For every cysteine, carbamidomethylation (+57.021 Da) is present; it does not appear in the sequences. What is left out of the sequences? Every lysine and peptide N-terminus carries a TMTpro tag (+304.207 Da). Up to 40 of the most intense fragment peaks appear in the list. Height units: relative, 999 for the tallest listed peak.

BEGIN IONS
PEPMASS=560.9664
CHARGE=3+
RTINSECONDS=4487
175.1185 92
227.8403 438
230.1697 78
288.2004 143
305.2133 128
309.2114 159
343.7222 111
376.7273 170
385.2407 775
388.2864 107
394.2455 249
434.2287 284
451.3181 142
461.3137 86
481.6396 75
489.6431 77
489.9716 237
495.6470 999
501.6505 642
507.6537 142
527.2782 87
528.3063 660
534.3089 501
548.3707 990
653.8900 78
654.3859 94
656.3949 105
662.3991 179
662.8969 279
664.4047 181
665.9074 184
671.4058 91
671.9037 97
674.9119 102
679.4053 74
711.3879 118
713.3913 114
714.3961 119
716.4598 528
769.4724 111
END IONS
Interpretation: RRS[Phospho]T[Phospho]PAPK
Conf.: 99%
Also possible: -
Mods: phosphorylation on S3 and phosphorylation on T4
Chemical formula: C54[13C]14H121N17[15N]4O23P2
Monoisotopic mass: 1679.8771 Da
Intensity explained: 31%
Bonds covered: 5 of 7
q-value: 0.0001
Observed mass: 1679.877 Da
Order taken from the database: S3-T4, P5-A6
Fragment matches: intact tag 305.2133, b2(2+) 309.2114, b3-98(2+) 343.7222, b4-98(2+) 434.2287, y1 451.3181, b1 461.3137, p-98(3+) 528.3063, y2 548.3707, y4 716.4598

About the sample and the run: Biological source: Homo sapiens. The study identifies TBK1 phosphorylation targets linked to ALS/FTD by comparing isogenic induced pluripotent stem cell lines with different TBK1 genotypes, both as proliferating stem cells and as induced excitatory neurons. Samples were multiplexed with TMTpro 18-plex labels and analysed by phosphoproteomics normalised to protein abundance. Recorded for this sample: method: TMTpro 18-plex, Orbitrap HCD MS2. Digestion: trypsin. Precursors were fragmented using HCD.